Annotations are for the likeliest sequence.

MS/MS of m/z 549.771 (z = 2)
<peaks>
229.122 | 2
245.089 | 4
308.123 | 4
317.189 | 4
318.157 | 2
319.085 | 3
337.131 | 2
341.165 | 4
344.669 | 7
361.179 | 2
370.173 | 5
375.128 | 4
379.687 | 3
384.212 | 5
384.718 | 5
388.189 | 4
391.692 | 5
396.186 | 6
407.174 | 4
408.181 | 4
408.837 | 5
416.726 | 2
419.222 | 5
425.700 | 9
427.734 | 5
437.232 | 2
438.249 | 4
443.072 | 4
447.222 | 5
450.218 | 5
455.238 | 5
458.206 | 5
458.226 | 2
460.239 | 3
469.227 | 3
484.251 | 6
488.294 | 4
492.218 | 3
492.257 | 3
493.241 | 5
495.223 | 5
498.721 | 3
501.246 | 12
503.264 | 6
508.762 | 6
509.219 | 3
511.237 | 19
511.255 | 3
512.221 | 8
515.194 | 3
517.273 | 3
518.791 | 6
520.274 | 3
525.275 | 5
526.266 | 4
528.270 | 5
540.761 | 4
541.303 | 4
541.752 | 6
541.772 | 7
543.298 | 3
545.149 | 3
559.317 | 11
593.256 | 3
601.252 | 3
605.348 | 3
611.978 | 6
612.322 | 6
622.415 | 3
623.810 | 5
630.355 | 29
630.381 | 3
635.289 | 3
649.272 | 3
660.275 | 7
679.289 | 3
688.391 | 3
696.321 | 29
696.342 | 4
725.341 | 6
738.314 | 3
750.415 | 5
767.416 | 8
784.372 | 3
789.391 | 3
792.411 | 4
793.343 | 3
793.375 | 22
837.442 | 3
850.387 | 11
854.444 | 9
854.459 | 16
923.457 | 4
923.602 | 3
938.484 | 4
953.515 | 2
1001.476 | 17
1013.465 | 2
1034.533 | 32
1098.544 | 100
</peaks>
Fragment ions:
ion	m/z
y5	559.317
y6 +A	630.355
y7 +H	767.416
y7²⁺	384.212
y8 +S	854.444
y8²⁺	427.734
y9 +M[Oxidation]	1001.476
y9²⁺	501.246
y5-H2O	541.303
y8-NH3²⁺	419.222
b6-H2O	593.256
b8-CH4SO	789.391
parent-H2O²⁺	540.761
Proposed peptide: PM[Oxidation]SHAALEAR (99%)
Molecular formula: C45H75N15O15S | Theoretical neutral mass: 1097.5288 Da | Share of listed intensity explained: 17% | Species: Caulobacter vibrioides | Observed mass: 1097.527 Da | Order not shown by the fragments: A6-R10

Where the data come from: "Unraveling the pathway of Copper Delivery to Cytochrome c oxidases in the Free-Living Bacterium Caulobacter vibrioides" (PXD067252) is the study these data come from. Species: Caulobacter vibrioides NA1000. Sample conditions: strain: NA1000; material: whole cells. For digestion, trypsin was used. Analysis was carried out on timsTOF Pro.